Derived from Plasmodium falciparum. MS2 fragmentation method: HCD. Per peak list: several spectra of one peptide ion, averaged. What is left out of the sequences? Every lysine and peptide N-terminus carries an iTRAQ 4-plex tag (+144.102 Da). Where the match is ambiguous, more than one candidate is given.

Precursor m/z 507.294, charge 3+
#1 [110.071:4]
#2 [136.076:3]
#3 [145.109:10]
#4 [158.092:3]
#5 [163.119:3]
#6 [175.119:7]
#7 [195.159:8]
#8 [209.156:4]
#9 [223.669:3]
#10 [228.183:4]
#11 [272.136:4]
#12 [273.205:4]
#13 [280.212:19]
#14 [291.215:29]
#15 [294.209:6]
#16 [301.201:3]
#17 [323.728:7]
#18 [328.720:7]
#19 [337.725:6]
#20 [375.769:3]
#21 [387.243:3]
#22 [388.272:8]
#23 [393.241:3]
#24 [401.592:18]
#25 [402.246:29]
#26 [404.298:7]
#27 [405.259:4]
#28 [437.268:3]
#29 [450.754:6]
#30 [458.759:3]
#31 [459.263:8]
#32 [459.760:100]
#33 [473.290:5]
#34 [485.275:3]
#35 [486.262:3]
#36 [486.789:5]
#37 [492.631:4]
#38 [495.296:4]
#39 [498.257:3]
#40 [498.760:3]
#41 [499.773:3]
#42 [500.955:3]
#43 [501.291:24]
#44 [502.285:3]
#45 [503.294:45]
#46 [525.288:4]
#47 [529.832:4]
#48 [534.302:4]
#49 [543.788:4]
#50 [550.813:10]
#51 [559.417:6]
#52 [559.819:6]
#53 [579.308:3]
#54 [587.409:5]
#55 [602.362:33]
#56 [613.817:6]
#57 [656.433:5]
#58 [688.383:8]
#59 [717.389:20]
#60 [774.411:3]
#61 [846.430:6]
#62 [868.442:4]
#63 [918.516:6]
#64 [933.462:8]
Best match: KGLSEDVTINR
Est. probability: 0.99
Modifications: only the fixed ones | Elemental formula: C59[13C]6H114N18[15N]2O21 | Intensity explained: 62% | Backbone bonds with an ion: 8 of 10
Ions assigned: 145.109 = whole tag; 158.092 = y1-NH3; 175.119 = y1; 209.156 = b1^2; 272.136 = y2-NH3; 294.209 = b3^2; 328.720 = b4-H2O^2; 337.725 = b4^2; 393.241 = b5-H2O^2; 402.246 = y3; 450.754 = b6-H2O^2; 459.760 = b6^2; 486.262 = y4-NH3; 501.291 = p-H2O^3; 503.294 = y4; 550.813 = b8-H2O^2; 559.417 = a3; 559.819 = b8^2; 587.409 = b3; 602.362 = y5; 656.433 = b4-H2O; 717.389 = y6; 846.430 = y7; 918.516 = b6; 933.462 = y8